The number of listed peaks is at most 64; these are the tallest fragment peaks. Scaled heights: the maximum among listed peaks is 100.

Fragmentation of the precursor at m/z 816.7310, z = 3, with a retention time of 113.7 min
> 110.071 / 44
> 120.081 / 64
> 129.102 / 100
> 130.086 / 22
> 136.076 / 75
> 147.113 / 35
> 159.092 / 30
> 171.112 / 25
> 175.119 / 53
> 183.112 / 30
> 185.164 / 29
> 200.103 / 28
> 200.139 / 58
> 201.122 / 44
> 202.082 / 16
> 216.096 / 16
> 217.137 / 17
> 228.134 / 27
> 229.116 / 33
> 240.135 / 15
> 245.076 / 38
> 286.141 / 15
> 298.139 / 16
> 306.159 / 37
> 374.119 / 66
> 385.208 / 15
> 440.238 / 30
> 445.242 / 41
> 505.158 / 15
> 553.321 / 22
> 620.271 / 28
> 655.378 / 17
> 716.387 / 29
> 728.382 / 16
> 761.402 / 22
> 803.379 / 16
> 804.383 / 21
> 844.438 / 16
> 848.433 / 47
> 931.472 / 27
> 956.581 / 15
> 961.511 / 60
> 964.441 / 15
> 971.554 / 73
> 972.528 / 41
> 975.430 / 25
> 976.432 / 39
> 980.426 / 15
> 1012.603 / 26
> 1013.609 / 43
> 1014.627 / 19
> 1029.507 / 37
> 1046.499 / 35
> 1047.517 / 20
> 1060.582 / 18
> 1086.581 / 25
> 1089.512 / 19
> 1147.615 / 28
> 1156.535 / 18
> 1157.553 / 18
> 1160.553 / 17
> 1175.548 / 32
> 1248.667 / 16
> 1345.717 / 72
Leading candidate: DLSVKEELDMLEDSQYIHQR
Certainty: almost certain, 99%
Mods: none
Error: +3.0 ppm
Cleavages seen: 11 of 19
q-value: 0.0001
Source protein: DNA excision repair protein ERCC-6-like (Ercc6l, Q8BHK9)
Location: 684-703
Measured neutral mass: 2447.171 Da
Stretches of unproven order: D1-L2, S3-D9, H18-Q19
Fragment annotation:
> 110.071 / 44 (imm(H))
> 120.081 / 64 (unassigned)
> 129.102 / 100 (unassigned)
> 130.086 / 22 (unassigned)
> 136.076 / 75 (imm(Y))
> 147.113 / 35 (unassigned)
> 159.092 / 30 (unassigned)
> 171.112 / 25 (unassigned)
> 175.119 / 53 (y1)
> 183.112 / 30 (unassigned)
> 185.164 / 29 (unassigned)
> 200.103 / 28 (unassigned)
> 200.139 / 58 (unassigned)
> 201.122 / 44 (a2)
> 202.082 / 16 (unassigned)
> 216.096 / 16 (unassigned)
> 217.137 / 17 (unassigned)
> 228.134 / 27 (unassigned)
> 229.116 / 33 (b2)
> 240.135 / 15 (unassigned)
> 245.076 / 38 (unassigned)
> 286.141 / 15 (unassigned)
> 298.139 / 16 (b3-H2O)
> 306.159 / 37 (unassigned)
> 374.119 / 66 (unassigned)
> 385.208 / 15 (unassigned)
> 440.238 / 30 (y3)
> 445.242 / 41 (unassigned)
> 505.158 / 15 (unassigned)
> 553.321 / 22 (y4)
> 620.271 / 28 (unassigned)
> 655.378 / 17 (unassigned)
> 716.387 / 29 (y5)
> 728.382 / 16 (unassigned)
> 761.402 / 22 (unassigned)
> 803.379 / 16 (unassigned)
> 804.383 / 21 (unassigned)
> 844.438 / 16 (y6)
> 848.433 / 47 (unassigned)
> 931.472 / 27 (y7)
> 956.581 / 15 (unassigned)
> 961.511 / 60 (unassigned)
> 964.441 / 15 (unassigned)
> 971.554 / 73 (unassigned)
> 972.528 / 41 (unassigned)
> 975.430 / 25 (unassigned)
> 976.432 / 39 (unassigned)
> 980.426 / 15 (unassigned)
> 1012.603 / 26 (unassigned)
> 1013.609 / 43 (unassigned)
> 1014.627 / 19 (unassigned)
> 1029.507 / 37 (b9)
> 1046.499 / 35 (y8)
> 1047.517 / 20 (unassigned)
> 1060.582 / 18 (unassigned)
> 1086.581 / 25 (unassigned)
> 1089.512 / 19 (unassigned)
> 1147.615 / 28 (unassigned)
> 1156.535 / 18 (unassigned)
> 1157.553 / 18 (unassigned)
> 1160.553 / 17 (b10)
> 1175.548 / 32 (y9)
> 1248.667 / 16 (unassigned)
> 1345.717 / 72 (unassigned)

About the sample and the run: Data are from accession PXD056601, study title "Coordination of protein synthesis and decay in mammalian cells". The analysed material came from Mus musculus. Proteins were digested with trypsin. Fragmentation was carried out by HCD, with Orbitrap Exploris 480 as the instrument.